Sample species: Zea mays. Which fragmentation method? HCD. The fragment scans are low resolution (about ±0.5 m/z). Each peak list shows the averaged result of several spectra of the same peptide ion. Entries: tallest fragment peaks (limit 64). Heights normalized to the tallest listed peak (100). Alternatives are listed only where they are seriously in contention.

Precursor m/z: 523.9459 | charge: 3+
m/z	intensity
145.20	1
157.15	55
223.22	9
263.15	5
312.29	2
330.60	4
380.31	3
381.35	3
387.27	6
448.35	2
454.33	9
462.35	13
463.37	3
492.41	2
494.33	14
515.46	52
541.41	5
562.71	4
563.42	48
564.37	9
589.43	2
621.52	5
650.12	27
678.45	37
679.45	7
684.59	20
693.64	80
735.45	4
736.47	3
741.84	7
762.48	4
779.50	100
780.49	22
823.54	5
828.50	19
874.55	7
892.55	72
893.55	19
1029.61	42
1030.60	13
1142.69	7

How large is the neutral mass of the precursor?
The neutral mass is 1568.816 Da, from (m/z − 1.00728) × 3.

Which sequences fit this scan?
SPSGVIHLTDTSVTR
How sure: 99%
Could also be: n/a

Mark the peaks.
462.35 [y4], 563.42 [y5 +T], 779.50 [y7 +TD], 1029.61 [y9 +HL], 515.46 [y9²⁺], 1142.69 [y10 +I], 621.52 [y11²⁺ +V], 650.12 [y12²⁺ +G], 693.64 [y13²⁺ +S], 741.84 [y14²⁺ +P], 541.41 [b6], 762.48 [y7-NH3], 684.59 [y13-H2O²⁺], 387.27 [b8-H2O²⁺], 589.43 [b12-H2O²⁺], 157.15 [a2 or y1-H2O], 678.45 [y6 or b7], 892.55 [y8 or b9], 463.37 [y4 M+1], 564.37 [y5 M+1], 780.49 [y7 M+1], 1030.60 [y9 M+1]

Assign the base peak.
Assignment for m/z 779.50: y7, i.e. the last 7 residues (TDTSVTR), charge 1+.

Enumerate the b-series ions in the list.
b6.

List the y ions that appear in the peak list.
y4, y5, y7, y9, y10, y11, y12, y13 and y14.